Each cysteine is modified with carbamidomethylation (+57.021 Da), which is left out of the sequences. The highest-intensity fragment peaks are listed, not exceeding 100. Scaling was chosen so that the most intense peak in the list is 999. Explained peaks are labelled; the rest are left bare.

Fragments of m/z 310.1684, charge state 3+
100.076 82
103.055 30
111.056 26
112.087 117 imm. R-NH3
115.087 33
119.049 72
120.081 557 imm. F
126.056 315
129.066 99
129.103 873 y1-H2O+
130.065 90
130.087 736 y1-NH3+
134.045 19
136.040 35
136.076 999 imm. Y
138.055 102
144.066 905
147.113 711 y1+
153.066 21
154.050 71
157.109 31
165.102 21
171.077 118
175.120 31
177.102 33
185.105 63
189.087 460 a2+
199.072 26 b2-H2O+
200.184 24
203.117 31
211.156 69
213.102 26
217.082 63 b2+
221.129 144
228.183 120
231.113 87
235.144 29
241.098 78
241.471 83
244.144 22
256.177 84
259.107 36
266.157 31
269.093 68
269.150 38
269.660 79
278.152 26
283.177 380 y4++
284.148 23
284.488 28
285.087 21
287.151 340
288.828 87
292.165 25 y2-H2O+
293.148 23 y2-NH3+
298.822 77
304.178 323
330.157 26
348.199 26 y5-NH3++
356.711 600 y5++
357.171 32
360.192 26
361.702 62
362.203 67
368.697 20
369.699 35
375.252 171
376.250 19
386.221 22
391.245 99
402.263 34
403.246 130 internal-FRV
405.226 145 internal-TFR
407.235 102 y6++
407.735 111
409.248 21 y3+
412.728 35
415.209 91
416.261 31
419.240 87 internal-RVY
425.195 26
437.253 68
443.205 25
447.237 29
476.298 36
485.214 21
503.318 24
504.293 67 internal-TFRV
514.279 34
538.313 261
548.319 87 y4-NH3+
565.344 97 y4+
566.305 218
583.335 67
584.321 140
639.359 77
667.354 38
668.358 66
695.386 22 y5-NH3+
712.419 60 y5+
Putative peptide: DTFRVYK, secure, 99%
PTMs: none
Formula: C43H65N11O12
Calculated mass: 927.4814 Da
Error: +2.1 ppm
Source protein: Protein phosphatase methylesterase 1 (PPME1, Q9Y570)
Position in protein: 65-71
Organism: Homo sapiens
Stretches of unproven order: V5-Y6

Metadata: Sample species: Homo sapiens. Peptide fragmentation: HCD.